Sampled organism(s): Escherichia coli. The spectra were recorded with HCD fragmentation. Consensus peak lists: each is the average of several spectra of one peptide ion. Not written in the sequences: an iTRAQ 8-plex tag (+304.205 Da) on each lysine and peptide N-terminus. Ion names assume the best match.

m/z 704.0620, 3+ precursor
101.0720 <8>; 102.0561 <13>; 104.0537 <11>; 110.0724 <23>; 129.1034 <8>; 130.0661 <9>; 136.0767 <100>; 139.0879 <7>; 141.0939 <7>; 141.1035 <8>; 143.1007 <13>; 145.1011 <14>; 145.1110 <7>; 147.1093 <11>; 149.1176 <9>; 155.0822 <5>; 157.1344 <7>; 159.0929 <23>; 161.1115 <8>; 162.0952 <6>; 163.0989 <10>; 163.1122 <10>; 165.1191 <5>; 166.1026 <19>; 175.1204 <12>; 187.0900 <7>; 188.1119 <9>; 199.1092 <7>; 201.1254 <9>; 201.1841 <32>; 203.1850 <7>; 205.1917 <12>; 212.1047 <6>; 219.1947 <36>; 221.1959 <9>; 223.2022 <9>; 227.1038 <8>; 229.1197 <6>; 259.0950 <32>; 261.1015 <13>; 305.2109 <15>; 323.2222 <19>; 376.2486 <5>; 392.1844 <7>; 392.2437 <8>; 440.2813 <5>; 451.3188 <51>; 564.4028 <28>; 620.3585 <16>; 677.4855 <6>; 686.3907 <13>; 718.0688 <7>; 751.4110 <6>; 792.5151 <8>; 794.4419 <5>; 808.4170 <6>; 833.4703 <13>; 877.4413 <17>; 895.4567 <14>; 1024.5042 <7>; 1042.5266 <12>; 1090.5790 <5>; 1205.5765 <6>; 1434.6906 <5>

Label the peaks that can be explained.
mz,ion
102.0561,Imm-E
104.0537,Imm-M
136.0767,Imm-Y
305.2109,intact tag
392.1844,int(YLD)
392.2437,b1
451.3188,y1
564.4028,y2
620.3585,b3
677.4855,y3
751.4110,b4
792.5151,y4
808.4170,b5
877.4413,b6-H2O
895.4567,b6
1024.5042,b7-H2O
1042.5266,b7
1205.5765,b8

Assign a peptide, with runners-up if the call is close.
SVEMGSFYLDIIK
Match probability: 0.99

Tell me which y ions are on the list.
y1, y2, y3 and y4.

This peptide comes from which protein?
Isoleucine--tRNA ligase (ileS, P00956), residues 720 to 732.

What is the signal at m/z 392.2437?
m/z 392.2437 is assigned as b1, that is, the first residue (S), charge 1+.

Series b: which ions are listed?
b1, b3, b4, b5, b6, b7 and b8.